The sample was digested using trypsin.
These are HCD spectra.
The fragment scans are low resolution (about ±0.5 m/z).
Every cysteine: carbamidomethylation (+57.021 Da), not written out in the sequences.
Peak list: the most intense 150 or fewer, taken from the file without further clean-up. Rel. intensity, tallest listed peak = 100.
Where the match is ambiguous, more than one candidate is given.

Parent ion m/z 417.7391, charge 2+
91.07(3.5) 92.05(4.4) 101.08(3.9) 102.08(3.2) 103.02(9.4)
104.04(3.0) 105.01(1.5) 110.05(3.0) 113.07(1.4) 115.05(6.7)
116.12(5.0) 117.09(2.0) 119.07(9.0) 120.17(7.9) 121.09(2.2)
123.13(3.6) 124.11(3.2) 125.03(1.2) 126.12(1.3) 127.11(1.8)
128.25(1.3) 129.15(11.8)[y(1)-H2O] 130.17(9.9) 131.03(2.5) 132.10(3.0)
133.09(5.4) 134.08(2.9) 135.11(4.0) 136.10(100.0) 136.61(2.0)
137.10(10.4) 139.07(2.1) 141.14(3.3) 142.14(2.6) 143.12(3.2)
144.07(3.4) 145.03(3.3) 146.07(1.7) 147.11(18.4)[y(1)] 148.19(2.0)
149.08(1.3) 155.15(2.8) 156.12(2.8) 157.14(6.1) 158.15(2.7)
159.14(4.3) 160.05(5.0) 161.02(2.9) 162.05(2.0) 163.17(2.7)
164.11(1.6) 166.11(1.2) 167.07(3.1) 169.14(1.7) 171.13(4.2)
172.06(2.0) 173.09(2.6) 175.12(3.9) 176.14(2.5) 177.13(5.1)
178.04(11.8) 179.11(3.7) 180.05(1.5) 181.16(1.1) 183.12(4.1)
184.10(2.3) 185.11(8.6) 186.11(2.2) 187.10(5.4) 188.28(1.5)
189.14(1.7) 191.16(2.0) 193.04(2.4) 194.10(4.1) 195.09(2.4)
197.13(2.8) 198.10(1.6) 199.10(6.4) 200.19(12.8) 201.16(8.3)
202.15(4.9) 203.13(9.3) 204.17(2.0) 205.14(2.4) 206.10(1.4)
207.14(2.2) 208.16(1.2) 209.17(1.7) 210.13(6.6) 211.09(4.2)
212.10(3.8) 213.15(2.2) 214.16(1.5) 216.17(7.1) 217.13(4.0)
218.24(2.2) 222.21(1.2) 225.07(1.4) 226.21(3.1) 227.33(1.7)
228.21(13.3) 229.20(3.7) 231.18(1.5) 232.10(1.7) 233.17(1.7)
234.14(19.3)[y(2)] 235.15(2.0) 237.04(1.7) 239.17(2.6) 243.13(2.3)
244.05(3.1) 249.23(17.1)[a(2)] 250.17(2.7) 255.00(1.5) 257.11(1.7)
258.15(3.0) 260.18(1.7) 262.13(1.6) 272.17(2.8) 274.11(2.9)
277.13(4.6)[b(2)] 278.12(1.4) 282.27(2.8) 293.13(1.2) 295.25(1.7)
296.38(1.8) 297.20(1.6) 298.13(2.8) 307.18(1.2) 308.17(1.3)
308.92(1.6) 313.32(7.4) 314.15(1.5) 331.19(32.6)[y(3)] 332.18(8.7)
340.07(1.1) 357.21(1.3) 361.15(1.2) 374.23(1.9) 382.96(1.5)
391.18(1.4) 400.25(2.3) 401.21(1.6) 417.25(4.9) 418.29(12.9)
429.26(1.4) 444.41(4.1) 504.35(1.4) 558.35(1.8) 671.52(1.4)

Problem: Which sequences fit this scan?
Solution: YLNIPSK (confidence 0.95)